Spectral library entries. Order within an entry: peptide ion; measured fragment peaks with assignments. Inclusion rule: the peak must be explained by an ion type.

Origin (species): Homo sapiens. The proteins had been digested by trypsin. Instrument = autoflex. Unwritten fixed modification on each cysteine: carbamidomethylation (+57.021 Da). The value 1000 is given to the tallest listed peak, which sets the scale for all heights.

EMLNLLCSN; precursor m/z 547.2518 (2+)
[601.301, 1000] b5,[488.217, 421] b4,[380.120, 382] y3,[470.207, 353] b4-H2O,[697.354, 302] b6-NH3,[359.174, 220] int MLN,[203.063, 196] y2-NH3,[493.199, 179] y4,[472.252, 137] int MLNL,[233.090, 126] a2
[471.194, 118] b4-NH3,[374.172, 112] b3,[583.294, 110] b5-H2O,[220.089, 95] y2,[714.373, 94] b6
Estimated confidence: firm

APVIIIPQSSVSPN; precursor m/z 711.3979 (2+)
[494.332, 1000] b5,[607.419, 855] b6,[815.389, 754] y8,[230.109, 542] y2,[586.279, 340] int PQSSVS,[317.142, 272] y3,[579.422, 261] a6,[1192.701, 249] b12,[499.251, 240] int PQSSV,[1087.642, 205] b11-H2O
[536.383, 196] int PVIII,[466.341, 185] a5,[300.114, 127] y3-NH3,[353.254, 106] a4,[832.521, 100] b8,[381.249, 100] b4,[718.324, 92] y7,[1006.593, 87] b10,[919.576, 68] b9
Estimated confidence: firm